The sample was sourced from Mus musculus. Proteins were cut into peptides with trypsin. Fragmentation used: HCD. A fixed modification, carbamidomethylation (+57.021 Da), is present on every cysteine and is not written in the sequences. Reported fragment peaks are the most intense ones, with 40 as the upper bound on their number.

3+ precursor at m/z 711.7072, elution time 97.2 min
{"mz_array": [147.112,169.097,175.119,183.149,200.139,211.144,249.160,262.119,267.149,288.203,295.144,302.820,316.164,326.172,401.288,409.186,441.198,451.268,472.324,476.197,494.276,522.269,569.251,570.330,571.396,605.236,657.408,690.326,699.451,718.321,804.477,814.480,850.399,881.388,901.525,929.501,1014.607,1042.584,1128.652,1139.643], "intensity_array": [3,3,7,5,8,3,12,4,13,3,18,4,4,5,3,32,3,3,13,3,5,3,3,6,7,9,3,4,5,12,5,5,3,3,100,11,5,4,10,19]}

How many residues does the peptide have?
The peptide is 18 residues long.

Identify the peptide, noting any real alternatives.
* YIPAFCELPLDDQVALLR - 99%

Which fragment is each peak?
175.12 y1; 288.20 y2; 401.29 y3; 472.32 y4; 571.40 y5; 699.45 y6; 814.48 y7; 929.50 y8; 1042.58 y9; 1139.64 y10; 570.33 y10++; 881.39 b7; 249.16 a2; 316.16 int. PAF; 326.17 int. PLD; 441.20 int. PLDD; 476.20 int. PAFC; 605.24 int. PAFCE; 718.32 int. PAFCEL
Likely interfering peptide: FFNIPFLQLQR, charge 2, m/z 711.90; its peaks: 295.14 b2; 409.19 b3; 522.27 b4; 657.41 y5; 804.48 y6; 901.53 y7; 1014.61 y8; 1128.65 y9